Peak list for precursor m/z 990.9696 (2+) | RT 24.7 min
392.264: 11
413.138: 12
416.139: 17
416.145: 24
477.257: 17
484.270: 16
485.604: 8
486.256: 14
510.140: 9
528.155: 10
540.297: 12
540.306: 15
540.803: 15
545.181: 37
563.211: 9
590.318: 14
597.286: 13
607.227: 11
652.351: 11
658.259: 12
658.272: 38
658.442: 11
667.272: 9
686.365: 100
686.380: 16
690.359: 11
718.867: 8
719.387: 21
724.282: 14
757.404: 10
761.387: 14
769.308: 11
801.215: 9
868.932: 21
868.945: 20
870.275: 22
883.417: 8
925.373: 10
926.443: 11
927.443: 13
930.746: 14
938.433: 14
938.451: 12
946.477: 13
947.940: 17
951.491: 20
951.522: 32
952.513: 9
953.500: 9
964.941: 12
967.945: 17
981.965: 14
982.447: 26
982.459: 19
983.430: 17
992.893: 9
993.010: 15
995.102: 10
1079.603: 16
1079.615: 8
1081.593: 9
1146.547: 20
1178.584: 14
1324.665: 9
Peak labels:
  686.365 y6
  757.404 y7
  951.522 y9
  1079.603 y10
  540.306 y10++
  868.932 y16++
  926.443 y17++
  416.139 b4
  545.181 b5
  658.272 b6
  938.451 b17++
  528.155 b5-NH3
  769.308 b7-H2O
  981.965 precursor-H2O++
  982.459 precursor-NH3++
  484.270 PVRM internal
  486.256 LEDK internal
  540.803 y10++ M+1
Candidate: [Acetyl]-SDNGELEDKPPAPPVRMS
Posterior probability: 99%
Mods: acetylation on the N-terminus
Precursor error: -0.6 ppm
Bond coverage: 10 of 17
Neutral mass: 1979.925 Da

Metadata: The material is from Mus musculus. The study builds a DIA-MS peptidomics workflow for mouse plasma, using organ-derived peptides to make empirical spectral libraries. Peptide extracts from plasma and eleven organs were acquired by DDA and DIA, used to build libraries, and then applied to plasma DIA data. Digestion: none; peptides measured without protease treatment. Instrument | timsTOF HT.